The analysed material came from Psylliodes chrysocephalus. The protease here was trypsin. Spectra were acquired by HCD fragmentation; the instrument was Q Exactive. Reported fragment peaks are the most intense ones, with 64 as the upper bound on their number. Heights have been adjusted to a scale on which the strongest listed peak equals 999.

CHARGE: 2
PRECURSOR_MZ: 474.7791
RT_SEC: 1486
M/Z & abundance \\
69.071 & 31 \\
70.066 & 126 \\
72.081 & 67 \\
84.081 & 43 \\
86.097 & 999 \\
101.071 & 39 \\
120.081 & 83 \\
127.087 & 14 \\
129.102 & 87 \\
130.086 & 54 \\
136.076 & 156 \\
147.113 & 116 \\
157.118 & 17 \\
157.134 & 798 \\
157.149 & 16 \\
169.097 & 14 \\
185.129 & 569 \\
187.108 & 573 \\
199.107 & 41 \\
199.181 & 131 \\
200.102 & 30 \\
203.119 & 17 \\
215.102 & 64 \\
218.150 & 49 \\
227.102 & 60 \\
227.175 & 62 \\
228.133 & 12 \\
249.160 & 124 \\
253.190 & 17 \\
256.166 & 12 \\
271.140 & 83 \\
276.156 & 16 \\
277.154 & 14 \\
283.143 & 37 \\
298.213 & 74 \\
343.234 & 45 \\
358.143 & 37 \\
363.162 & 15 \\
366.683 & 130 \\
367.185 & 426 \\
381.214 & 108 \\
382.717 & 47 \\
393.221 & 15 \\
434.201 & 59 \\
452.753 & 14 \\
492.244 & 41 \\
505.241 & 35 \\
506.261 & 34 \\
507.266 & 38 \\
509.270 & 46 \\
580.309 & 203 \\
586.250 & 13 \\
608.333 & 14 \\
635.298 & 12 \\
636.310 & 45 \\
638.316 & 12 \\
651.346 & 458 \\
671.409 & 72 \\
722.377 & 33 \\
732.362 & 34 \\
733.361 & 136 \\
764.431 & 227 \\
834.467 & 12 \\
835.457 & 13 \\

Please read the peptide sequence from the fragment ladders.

The 2+ precursor at m/z 474.7791 corresponds to a neutral mass of 947.544 Da.

y series, read from the C-terminus, starting from water plus a proton (19.018):
y1 147.113: +128.095 = K
y2 218.150: +71.037 = A
y3 381.214: +163.064 = Y
y4 509.270: +128.056 = Q
y5 580.309: +71.039 = A
y6 651.346: +71.037 = A
y7 764.431: +113.085 = L/I
What remains between the final y ion and the whole peptide (MH+)? 184.12 = a gap, perhaps A + L/I

b series (read from the N-terminus; start 1.007, a proton):
b2 185.129: +184.122 = a gap, perhaps A + L/I
b3 298.213: +113.084 = L/I

Putting the steps together: [gap 184.122]LAAQYAK. This is not a full sequence. L stands for leucine or isoleucine, which have the same mass.

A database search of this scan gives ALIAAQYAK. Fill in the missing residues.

AL accounts for the 184.122 gap (calc. 184.121).
The whole peptide comes to 947.544 Da, against 947.544 measured.

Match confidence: almost certain, 99%
Explained peaks: imm(K-NH3) at 84.08, imm(L/I) at 86.10, imm(Q) at 101.07, y1-H2O at 129.10, y1-NH3 at 130.09, imm(Y) at 136.08, y1 at 147.11, a2 at 157.13, b2 at 185.13, internal LI-CO at 199.18, internal AQ at 200.10, y2 at 218.15, internal LI at 227.18, internal IAA at 256.17, internal AAQ at 271.14, b3 at 298.21, y3 at 381.21, y7²⁺ at 382.72, internal AAQY at 434.20, y4-NH3 at 492.24, y4 at 509.27, y5 at 580.31, y6 at 651.35, y7 at 764.43